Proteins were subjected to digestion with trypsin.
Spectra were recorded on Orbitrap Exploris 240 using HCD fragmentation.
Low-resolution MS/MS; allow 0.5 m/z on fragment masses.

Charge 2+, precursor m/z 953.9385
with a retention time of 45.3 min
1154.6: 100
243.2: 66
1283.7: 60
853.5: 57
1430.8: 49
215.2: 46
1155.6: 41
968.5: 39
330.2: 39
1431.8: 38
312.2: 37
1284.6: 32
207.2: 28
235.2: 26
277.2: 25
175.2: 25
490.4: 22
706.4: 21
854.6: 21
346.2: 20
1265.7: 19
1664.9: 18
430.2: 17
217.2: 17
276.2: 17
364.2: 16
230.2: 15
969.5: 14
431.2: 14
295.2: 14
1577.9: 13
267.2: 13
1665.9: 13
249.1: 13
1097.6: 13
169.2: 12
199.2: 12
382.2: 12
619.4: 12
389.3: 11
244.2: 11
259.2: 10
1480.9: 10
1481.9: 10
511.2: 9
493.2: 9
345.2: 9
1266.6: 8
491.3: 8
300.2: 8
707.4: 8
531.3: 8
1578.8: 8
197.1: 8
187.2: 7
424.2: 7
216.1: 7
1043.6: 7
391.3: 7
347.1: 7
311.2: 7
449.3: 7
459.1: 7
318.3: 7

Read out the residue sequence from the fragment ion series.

Precursor: m/z 953.9385; charge: 2+; neutral mass: 1905.862 Da.

y ions in order from the C-terminus, measured from water plus a proton (19.018):
y1 175.2: +156.2 = R
y2 276.2: +101.0 = T
y3 389.3: +113.1 = L/I
y4 490.4: +101.1 = T
y5 619.4: +129.0 = E
y6 706.4: +87.0 = S
y7 853.5: +147.1 = F
y8 968.5: +115.0 = D
y9 1097.6: +129.1 = E
y10 1154.6: +57.0 = G
y11 1283.7: +129.1 = E
y12 1430.8: +147.1 = F
y13 1577.9: +147.1 = F
y14 1664.9: +87.0 = S
Intact peptide (MH+) less the final y ion: 242.0 = a gap, perhaps E + L/I, or K/Q + N

For the b series, read from the N-terminus and start from a proton (1.007):
b2 243.2: +242.2 = a gap, perhaps E + L/I, or K/Q + N
b3 330.2: +87.0 = S

So far the sequence reads [gap 242.2]SFFEGEDFSETLTR, with masses in place of the unread parts. L = Leu or Ile.

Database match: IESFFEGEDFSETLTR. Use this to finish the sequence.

242.2 Da is IE, whose residues add up to 242.127.
Its calculated mass is 1905.863 Da, and the precursor gives 1905.862.

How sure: very high, 99%
Peak labels:
175.2 → y1+
276.2 → y2+
389.3 → y3+
490.4 → y4+
619.4 → y5+
706.4 → y6+
853.5 → y7+
968.5 → y8+
1097.6 → y9+
1154.6 → y10+
1283.7 → y11+
1430.8 → y12+
1577.9 → y13+
1664.9 → y14+
243.2 → b2+
330.2 → b3+
259.2 → y2-NH3+
1265.7 → y11-H2O+
312.2 → b3-H2O+
215.2 → a2+
449.3 → a4+
491.3 → y4+ isotope
707.4 → y6+ isotope
854.6 → y7+ isotope
969.5 → y8+ isotope
1155.6 → y10+ isotope
1284.6 → y11+ isotope
1431.8 → y12+ isotope
1578.8 → y13+ isotope
1665.9 → y14+ isotope